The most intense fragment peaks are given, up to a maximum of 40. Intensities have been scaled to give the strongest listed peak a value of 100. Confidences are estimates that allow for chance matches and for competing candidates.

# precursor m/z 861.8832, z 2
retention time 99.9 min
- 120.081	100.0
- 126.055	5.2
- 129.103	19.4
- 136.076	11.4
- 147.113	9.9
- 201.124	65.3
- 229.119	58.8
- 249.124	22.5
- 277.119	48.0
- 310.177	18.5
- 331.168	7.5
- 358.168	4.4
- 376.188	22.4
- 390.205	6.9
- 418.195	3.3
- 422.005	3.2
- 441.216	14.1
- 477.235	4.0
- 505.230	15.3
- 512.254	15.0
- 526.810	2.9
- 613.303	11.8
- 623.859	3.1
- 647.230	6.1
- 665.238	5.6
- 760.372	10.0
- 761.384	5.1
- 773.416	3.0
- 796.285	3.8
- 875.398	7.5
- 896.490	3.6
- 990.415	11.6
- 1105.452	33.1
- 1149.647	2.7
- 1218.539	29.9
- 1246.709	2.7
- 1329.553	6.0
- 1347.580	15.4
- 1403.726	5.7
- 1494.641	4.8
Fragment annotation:
147.11 → y1
310.18 → y2
441.22 → y3
512.25 → y4
613.30 → y5
760.37 → y6
875.40 → y7
1105.45 → y9
1218.54 → y10
1347.58 → y11
1494.64 → y12
229.12 → b2
376.19 → b3
505.23 → b4
129.10 → y1-H2O
201.12 → a2
477.24 → a4
249.12 → internal-FT
277.12 → internal-FE
390.21 → internal-LFE
120.08 → Imm-F
136.08 → Imm-Y
Top candidate: DLFELDDDFTAMYK 0.99
Mods: none; Theoretical neutral mass: 1721.7495 Da; Explained intensity: 86%; Cleavages seen: 11 of 13; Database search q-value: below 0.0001; Protein: Chromatin remodeling regulator CECR2 (Cecr2, E9Q2Z1); Protein positions: 412-425; Protein's organism: Mus musculus; Order not shown by the fragments: D1-L2

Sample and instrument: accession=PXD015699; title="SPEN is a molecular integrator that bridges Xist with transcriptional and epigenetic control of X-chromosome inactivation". Sample: Mus musculus. The sample: material: nuclear extract; extract: GFP-trap immunoprecipitate. Enzyme used for proteolysis: trypsin. Acquisition: HCD on Q Exactive HF-X.